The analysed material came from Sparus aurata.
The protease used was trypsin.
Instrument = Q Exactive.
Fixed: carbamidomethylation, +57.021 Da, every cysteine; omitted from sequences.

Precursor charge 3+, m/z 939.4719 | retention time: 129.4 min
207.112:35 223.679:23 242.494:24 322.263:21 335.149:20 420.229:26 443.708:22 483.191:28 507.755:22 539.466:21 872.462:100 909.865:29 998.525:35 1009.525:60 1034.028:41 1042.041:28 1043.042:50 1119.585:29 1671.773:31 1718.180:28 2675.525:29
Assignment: EASFEGISGFQVNNTLLHPVIVECR
Conf.: toss-up
Precursor neutral mass: 2815.394 Da
What each peak is:
207.112 35 ?
223.679 23 ?
242.494 24 ?
322.263 21 ?
335.149 20 y2
420.229 26 ?
443.708 22 ?
483.191 28 ?
507.755 22 ?
539.466 21 ?
872.462 100 y7
909.865 29 ?
998.525 35 y17²⁺
1009.525 60 y8
1034.028 41 ?
1042.041 28 y18²⁺
1043.042 50 ?
1119.585 29 ?
1671.773 31 ?
1718.180 28 ?
2675.525 29 ?